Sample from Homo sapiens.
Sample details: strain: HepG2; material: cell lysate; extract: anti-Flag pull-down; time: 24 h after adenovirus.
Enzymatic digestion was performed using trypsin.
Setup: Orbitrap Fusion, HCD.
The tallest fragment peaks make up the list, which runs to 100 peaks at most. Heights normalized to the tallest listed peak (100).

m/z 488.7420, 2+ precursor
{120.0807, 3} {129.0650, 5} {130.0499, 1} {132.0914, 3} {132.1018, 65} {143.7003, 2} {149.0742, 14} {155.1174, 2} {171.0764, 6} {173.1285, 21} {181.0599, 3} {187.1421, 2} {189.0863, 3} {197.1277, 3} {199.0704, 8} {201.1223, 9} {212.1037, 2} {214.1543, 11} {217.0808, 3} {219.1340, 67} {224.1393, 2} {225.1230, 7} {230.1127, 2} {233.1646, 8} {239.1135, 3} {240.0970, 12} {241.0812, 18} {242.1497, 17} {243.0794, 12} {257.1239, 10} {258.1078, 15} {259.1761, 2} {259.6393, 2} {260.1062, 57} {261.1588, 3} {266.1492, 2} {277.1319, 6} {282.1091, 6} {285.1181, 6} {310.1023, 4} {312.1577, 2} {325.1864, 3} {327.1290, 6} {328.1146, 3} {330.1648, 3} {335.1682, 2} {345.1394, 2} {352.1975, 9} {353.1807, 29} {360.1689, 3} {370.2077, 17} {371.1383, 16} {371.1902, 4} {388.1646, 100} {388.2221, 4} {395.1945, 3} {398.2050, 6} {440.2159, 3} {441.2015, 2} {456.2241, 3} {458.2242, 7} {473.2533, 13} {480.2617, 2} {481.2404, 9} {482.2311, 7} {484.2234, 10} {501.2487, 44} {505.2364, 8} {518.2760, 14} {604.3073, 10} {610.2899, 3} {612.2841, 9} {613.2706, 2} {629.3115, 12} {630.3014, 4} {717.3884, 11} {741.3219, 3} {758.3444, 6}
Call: MQQLQESL
Match confidence: secure, 99%
Modifications: none; Theoretical neutral mass: 975.4695 Da; Intensity explained: 70%; Bonds covered: 6 of 7; Protein's organism: Homo sapiens; Residues whose order the peaks leave open: M1-Q2
Peak labels:
y1+: 132.1018
y2+: 219.1340
b2+: 260.1062
b3+: 388.1646
b4+: 501.2487
b5+: 629.3115
b6+: 758.3444
y2-H2O+: 201.1223
y3-H2O+: 330.1648
y4-H2O+: 458.2242
b2-NH3+: 243.0794
b3-NH3+: 371.1383
b4-NH3+: 484.2234
b5-NH3+: 612.2841
b6-NH3+: 741.3219
a3+: 360.1689
a4+: 473.2533
ES-CO internal: 189.0863
ES-H2O internal: 199.0704
QL-CO internal: 214.1543
ES internal: 217.0808
QE-CO internal: 230.1127
QE-H2O internal: 240.0970
QL internal: 242.1497
QQ internal: 257.1239
QE internal: 258.1078
QES-H2O internal: 327.1290
QES internal: 345.1394
LQE-H2O internal: 353.1807
QQL internal: 370.2077
LQE internal: 371.1902